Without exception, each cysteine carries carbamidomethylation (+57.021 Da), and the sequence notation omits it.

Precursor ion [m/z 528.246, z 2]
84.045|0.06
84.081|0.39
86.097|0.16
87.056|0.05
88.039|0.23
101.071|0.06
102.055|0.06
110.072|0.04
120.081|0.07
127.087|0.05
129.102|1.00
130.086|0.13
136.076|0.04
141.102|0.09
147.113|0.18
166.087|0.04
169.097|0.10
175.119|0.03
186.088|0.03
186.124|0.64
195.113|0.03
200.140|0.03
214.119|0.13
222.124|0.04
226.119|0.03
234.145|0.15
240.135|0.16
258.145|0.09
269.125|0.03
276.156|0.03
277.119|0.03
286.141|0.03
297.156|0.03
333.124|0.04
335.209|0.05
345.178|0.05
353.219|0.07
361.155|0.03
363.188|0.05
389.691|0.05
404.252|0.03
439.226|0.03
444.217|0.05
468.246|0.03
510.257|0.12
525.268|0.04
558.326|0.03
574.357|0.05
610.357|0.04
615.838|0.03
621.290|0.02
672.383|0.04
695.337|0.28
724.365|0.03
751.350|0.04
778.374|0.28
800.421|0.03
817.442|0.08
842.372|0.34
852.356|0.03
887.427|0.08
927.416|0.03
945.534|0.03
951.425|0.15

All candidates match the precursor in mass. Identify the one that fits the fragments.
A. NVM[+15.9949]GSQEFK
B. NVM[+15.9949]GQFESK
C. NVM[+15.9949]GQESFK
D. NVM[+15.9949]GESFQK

The answer is B.

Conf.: secure
Fragment matches: 84.05 imm(E-H2O), 84.08 imm(K-NH3), 87.06 a1, 101.07 imm(Q), 102.06 imm(E), 120.08 imm(F), 129.10 y1-H2O, 130.09 y1-NH3, 147.11 y1, 186.12 a2, 214.12 b2, 234.15 y2, 297.16 b3-CH4SO, 333.12 internal M[+15.9949]GQ, 345.18 y3-H2O, 361.16 b3, 363.19 y3, 510.26 y4, 621.29 y5-NH3, 695.34 y6, 778.37 y7-CH4SO, 842.37 y7